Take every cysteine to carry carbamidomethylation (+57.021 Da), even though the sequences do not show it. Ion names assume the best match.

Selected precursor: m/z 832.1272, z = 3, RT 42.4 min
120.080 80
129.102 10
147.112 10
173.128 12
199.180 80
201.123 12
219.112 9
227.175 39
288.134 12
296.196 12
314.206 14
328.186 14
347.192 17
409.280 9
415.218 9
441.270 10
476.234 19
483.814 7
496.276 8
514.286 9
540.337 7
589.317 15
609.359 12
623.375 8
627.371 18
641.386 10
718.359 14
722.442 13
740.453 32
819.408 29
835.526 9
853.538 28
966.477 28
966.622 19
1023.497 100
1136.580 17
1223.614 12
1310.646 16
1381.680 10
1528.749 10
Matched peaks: 120.08 imm(F) | 129.10 y1-18 | 147.11 y1 | 173.13 int. IS-28 | 199.18 a2 | 201.12 int. IS | 219.11 int. FA | 227.18 b2 | 296.20 b3-18 | 314.21 b3 | 328.19 int. LVD | 347.19 y3 | 409.28 b4-18 | 415.22 int. SLVD | 441.27 int. DVLI | 476.23 y4 | 589.32 y5 | 623.38 b6-18 | 641.39 b6 | 718.36 y6 | 722.44 b7-18 | 740.45 b7 | 819.41 y7 | 835.53 b8-18 | 853.54 b8 | 966.48 y8 | 966.62 b9 | 1023.50 y9 | 1136.58 y10 | 1223.61 y11 | 1310.65 y12 | 1381.68 y13 | 1528.75 y14
Candidates, best first:
* LISLVDVLIFASSLGFTEIEAEK (prob. 99%)
Theoretical neutral mass: 2493.3618 Da; Precursor mass error: -0.8 ppm; Share of listed intensity explained: 91%; Bonds covered: 18 of 22; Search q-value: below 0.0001; From protein: Lipopolysaccharide-responsive and beige-like anchor protein (LRBA, P50851); Neutral mass: 2493.360 Da; Residues whose order the peaks leave open: L4-D6, A21-E22

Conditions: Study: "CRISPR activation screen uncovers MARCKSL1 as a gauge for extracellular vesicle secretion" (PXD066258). Derived from Homo sapiens. The digesting enzyme was trypsin. How were the ions fragmented? By HCD.